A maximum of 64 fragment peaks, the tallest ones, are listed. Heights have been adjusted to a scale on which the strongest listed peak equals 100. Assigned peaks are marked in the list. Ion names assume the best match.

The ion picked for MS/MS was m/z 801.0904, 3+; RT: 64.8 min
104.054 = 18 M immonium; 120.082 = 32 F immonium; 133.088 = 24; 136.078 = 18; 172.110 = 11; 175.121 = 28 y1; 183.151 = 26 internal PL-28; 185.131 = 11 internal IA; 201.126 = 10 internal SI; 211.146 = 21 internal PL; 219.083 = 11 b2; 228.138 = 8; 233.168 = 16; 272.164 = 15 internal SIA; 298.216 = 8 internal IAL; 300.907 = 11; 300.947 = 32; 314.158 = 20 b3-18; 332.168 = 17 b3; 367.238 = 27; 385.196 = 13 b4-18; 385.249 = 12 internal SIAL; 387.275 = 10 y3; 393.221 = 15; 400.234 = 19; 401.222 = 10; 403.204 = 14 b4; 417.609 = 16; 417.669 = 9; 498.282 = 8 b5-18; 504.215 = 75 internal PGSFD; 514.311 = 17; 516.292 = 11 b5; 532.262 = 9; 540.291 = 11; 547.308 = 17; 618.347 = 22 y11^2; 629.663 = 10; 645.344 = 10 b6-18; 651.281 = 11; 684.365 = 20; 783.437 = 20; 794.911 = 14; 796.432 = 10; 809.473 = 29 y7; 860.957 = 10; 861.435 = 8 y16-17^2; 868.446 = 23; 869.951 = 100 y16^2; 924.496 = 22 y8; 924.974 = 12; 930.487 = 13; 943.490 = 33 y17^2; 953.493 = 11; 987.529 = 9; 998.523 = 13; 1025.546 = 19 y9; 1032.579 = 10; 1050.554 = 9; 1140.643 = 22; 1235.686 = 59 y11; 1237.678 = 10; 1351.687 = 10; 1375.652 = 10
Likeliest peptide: MSIALFPGSFDPLTN(deam)GHLDVIR
Assignment confidence: confident, 99%
PTMs: deamidation on N15
Precursor mass error: +14.4 ppm
Share of listed intensity explained: 56%
Backbone bonds with an ion: 11 of 21
Organism: Leuconostoc gelidum
Residues whose order the peaks leave open: M1-S2, P7-D11, P12-L13, G16-D19, V20-I21

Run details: Recorded for this sample: material: bacterial cells; medium: meat simulation medium; time: exponential growth phase. Digestion was done with trypsin. Precursors were fragmented using HCD; instrument: Q Exactive HF-X.